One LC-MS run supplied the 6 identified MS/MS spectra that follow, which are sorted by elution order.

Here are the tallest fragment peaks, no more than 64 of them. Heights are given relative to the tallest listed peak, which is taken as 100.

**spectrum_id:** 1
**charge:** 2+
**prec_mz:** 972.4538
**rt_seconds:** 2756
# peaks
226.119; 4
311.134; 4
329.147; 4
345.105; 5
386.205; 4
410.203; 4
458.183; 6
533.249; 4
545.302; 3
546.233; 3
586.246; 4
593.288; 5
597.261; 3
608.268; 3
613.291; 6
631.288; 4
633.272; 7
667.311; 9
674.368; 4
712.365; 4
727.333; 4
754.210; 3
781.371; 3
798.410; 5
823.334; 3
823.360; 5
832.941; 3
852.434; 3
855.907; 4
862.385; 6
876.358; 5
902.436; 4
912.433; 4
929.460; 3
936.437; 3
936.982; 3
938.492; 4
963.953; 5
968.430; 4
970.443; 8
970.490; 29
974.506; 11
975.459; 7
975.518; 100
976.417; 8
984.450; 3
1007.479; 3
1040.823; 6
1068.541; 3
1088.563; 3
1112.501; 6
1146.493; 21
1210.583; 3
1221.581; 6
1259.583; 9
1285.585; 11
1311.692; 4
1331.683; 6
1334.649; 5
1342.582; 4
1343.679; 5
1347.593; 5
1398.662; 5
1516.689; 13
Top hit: EQAVWALGNVAGDSPNC[+57.0215]R
ID confidence: fairly high, 90%
Bond coverage: 7 of 17
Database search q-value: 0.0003
Measured neutral mass: 1942.893 Da
Stretches of unproven order: E1-A3, W5-A6, G8-V10, A11-D13, P15-R18
Labelled peaks:
ion	m/z
y11	1146.493
y14	1516.689
b6-H2O	667.311
y12	1259.583
y5	633.272
b7	798.410
y8	876.358
b14	1398.662
b3-H2O	311.134
b4-H2O	410.203
b3	329.147
b10	1068.541
b5-NH3	597.261

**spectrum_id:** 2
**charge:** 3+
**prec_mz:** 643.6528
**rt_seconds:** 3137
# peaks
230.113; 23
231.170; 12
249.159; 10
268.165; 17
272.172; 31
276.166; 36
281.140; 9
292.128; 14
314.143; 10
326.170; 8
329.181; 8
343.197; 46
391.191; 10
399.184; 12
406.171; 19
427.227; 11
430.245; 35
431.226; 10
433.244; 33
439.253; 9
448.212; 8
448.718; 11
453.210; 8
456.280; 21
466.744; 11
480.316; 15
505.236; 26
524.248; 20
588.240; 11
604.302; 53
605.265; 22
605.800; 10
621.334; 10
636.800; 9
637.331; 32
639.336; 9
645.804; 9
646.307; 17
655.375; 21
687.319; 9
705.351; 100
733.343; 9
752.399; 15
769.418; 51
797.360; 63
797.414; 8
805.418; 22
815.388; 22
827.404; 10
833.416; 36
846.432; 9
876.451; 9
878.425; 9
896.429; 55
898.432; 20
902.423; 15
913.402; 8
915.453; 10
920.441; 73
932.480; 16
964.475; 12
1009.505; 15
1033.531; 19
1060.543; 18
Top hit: SLHDALC[+57.0215]VLSQTVNDTR
ID confidence: high, 99%
Bond coverage: 12 of 16
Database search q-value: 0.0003
Organism: Arabidopsis thaliana
Measured neutral mass: 1927.937 Da
Stretches of unproven order: S1-D4, T16-R17
Labelled peaks:
ion	m/z
y6	705.351
y8	920.441
b7	797.360
b8	896.429
y5	604.302
y2	276.166
y7	833.416
b6	637.331
y4	505.236
internal QT	230.113
y7-H2O	815.388
b5	524.248
y9	1033.531
b9	1009.505
y8-H2O	902.423
b7^2+	399.184
b8^2+	448.718
y3	391.191
b15^2+	827.404
b8-H2O	878.425
internal LSQ	329.181
b4	453.210

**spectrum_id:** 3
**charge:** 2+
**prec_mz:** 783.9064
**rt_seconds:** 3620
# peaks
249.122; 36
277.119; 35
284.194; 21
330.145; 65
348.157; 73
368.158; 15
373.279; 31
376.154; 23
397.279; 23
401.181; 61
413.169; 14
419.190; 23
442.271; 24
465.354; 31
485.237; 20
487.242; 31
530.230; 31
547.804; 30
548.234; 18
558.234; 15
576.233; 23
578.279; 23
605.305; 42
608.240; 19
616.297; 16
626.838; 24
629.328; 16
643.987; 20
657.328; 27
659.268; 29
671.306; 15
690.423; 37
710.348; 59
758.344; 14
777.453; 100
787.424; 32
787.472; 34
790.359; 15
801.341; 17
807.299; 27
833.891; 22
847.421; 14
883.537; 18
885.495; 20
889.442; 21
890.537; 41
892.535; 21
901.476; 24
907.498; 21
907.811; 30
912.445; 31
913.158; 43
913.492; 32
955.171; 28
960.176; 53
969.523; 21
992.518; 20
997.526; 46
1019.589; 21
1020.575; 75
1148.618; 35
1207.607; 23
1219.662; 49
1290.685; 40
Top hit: EFAAEEISSMVLIK
ID confidence: high, 99%
Bond coverage: 8 of 13
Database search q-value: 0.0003
Measured neutral mass: 1565.798 Da
Stretches of unproven order: E1-F2, S9-V11, L12-K14
Labelled peaks:
ion	m/z
y7	777.453
b3	348.157
b3-H2O	330.145
b4-H2O	401.181
y11	1219.662
y8	890.537
y12	1290.685
y6	690.423
a2	249.122
b2	277.119
y10	1148.618
b5-H2O	530.230
y3	373.279
b6-H2O	659.268
b4	419.190
y9	1019.589
b5	548.234
b7	790.359

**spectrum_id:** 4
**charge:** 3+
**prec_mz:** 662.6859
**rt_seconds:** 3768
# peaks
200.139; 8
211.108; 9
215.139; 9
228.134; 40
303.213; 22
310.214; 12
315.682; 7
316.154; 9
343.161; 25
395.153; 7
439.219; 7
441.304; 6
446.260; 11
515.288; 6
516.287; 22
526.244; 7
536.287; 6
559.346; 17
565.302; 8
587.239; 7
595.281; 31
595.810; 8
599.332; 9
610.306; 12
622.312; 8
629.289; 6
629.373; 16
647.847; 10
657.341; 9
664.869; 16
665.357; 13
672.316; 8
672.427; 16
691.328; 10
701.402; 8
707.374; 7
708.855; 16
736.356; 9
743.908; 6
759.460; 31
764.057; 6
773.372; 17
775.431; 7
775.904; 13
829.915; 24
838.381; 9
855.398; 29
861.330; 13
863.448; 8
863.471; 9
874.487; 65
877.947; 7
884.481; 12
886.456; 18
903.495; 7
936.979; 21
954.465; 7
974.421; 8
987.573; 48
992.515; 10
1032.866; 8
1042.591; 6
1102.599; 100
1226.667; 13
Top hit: ITLLEAGDHILNMFDKR
ID confidence: fairly high, 90%
Bond coverage: 7 of 16
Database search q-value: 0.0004
Measured neutral mass: 1985.036 Da
Stretches of unproven order: A6-M13, F14-D15, K16-R17
Labelled peaks:
ion	m/z
y14^2+	829.915
y2	303.213
y16^2+	936.979
y15^2+	886.456
y13^2+	773.372
y12^2+	708.855
b14-H2O^2+	775.904
b3-H2O	310.214
b2	215.139
y4	565.302
y15-NH3^2+	877.947
b4	441.304

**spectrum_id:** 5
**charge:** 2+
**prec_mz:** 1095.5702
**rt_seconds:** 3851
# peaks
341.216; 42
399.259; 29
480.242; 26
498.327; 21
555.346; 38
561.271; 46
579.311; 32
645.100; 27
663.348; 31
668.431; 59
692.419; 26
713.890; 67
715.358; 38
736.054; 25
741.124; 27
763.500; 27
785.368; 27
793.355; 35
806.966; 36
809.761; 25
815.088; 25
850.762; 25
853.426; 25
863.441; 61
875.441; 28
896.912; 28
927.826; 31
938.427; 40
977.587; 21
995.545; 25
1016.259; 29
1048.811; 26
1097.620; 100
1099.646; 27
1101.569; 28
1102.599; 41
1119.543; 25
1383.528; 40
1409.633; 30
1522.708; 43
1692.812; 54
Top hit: VLSVVGILQDEVDPM[+15.9949]VSVM[+15.9949]K
ID confidence: fairly high, 90%
Bond coverage: 8 of 19
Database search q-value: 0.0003
Measured neutral mass: 2189.126 Da
Stretches of unproven order: V1-V4, Q9-V12, D13-M15, S17-K20
Labelled peaks:
ion	m/z
b7	668.431
y15	1692.812
y13	1522.708
y8	938.427
b6	555.346
y5	579.311
y12	1409.633
b4	399.259
b8-H2O	763.500
y4	480.242
b5	498.327

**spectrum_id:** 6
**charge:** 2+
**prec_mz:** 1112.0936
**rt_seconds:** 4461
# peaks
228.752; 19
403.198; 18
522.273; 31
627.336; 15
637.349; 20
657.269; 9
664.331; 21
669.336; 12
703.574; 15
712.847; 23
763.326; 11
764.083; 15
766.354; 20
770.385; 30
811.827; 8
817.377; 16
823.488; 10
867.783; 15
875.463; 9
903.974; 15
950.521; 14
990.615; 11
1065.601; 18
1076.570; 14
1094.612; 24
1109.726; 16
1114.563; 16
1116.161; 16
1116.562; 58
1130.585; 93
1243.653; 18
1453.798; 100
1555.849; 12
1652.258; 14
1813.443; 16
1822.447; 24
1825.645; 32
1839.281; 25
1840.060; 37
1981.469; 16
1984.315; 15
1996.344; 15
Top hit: NFFLFTPLLPSVTNGTVEAR
ID confidence: fairly high, 90%
Bond coverage: 5 of 19
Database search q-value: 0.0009
Measured neutral mass: 2222.173 Da
Stretches of unproven order: N1-L4, P7-L8, P10-R20
Labelled peaks:
ion	m/z
y14	1453.798
y11	1130.585
b4	522.273
b6	770.385
y12	1243.653
b9-NH3	1076.570
b5	669.336

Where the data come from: The material is from Arabidopsis thaliana. Sample details: extract: IgG bead affinity purification, in-gel tryptic digest. The protein sample was treated with trypsin for digestion. The mass spectrometer was maXis.